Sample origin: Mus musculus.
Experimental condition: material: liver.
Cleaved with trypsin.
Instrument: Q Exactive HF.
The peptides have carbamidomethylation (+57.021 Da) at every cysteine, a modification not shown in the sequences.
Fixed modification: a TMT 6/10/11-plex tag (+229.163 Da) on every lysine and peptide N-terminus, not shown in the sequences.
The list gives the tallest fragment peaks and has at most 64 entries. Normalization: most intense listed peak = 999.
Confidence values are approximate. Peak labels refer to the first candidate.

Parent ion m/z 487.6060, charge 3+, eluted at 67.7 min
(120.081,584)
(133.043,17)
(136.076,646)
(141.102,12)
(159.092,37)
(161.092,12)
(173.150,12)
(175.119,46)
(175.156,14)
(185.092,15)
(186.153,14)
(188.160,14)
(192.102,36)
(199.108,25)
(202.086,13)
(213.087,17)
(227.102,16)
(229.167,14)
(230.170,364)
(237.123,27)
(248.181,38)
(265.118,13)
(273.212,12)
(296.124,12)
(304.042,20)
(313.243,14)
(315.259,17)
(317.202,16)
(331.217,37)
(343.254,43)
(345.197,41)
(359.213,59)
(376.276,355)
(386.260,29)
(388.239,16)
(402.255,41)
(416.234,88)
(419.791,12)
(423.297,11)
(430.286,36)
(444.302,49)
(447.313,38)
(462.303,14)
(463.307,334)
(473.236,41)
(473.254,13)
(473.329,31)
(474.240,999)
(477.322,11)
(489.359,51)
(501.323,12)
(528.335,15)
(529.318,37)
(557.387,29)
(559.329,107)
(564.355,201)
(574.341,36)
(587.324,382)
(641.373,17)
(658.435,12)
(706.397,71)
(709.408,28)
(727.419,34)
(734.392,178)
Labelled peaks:
  376.276 y1 +K
  463.307 y2 +S
  564.355 y3 +T
  727.419 y4 +Y
  359.213 b1 +E
  474.240 b2 +D
  587.324 b3 +I
  734.392 b4 +F
  709.408 y4-H2O
  331.217 a1
  559.329 a3
  706.397 a4
  237.123 int. YT-CO
  265.118 int. YT
  120.081 immonium F
  136.076 immonium Y
  230.170 cleaved tag
Leading candidate: EDIFYTSK
Match confidence: secure, 99%
PTMs: only the fixed ones; Precursor error: -0.2 ppm; Matched intensity: 79%; Neutral mass: 1459.796 Da; Residues the ladder does not order: none